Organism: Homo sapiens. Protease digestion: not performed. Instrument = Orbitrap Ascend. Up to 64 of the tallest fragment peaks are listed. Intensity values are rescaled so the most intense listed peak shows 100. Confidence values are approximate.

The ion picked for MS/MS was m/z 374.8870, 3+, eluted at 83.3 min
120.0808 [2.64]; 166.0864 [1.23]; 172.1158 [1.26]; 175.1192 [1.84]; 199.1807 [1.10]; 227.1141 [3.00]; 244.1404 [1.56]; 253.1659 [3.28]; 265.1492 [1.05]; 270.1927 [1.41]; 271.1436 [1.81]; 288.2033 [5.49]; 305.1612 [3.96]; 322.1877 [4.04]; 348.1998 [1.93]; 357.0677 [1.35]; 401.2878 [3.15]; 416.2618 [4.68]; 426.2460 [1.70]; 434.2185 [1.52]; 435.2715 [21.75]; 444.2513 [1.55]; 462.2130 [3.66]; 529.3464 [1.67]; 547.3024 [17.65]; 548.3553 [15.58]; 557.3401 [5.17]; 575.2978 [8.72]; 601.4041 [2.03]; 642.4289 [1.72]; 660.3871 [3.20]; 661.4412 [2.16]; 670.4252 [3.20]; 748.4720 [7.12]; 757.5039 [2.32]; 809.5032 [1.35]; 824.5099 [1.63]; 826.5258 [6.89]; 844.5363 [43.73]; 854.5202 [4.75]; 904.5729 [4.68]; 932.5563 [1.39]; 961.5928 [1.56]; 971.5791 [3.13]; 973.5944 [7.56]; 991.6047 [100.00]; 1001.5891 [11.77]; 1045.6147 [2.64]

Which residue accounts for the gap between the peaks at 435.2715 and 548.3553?
The gap amounts to 113.0838; the matching residue is leucine or isoleucine (L/I) at residue mass 113.0841.

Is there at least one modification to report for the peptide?
Yes, modified as follows: oxidation on M4.

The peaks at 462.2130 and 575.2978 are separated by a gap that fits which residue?
The separation is 113.0848, consistent with leucine or isoleucine (L/I) at residue mass 113.0841.

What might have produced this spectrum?
SRAM(ox)LLRLF (0.90); or SRAM(ox)LLLRF (0.05)

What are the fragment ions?
166.0864 = y1 | 435.2715 = y3 | 548.3553 = y4 | 661.4412 = y5 | 244.1404 = b2 | 462.2130 = b4 | 575.2978 = b5 | 227.1141 = b2-NH3 | 434.2185 = a4 | 547.3024 = a5 | 120.0808 = imm F